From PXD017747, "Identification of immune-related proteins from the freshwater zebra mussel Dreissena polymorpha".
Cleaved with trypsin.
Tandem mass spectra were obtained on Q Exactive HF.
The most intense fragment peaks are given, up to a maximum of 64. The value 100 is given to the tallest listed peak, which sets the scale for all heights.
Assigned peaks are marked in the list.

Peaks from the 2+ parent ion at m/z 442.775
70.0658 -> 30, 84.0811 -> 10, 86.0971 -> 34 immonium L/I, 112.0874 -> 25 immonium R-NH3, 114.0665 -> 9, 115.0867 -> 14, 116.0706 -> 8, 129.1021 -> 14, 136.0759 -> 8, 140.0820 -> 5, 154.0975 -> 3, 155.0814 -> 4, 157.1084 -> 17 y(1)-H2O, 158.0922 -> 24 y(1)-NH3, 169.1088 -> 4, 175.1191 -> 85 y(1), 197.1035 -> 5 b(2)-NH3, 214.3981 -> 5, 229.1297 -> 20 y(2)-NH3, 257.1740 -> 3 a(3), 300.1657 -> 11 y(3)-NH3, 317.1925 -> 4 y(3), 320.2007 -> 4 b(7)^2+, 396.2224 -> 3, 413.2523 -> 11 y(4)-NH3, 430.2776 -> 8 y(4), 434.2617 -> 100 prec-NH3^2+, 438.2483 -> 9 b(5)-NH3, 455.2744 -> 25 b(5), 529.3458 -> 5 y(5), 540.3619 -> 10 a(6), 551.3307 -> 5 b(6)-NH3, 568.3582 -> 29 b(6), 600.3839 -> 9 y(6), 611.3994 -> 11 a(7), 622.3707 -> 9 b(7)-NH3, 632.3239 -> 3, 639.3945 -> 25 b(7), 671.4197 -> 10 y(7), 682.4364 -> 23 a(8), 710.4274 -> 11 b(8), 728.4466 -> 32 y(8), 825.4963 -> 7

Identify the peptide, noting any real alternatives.
RGAAVIAAR, 99%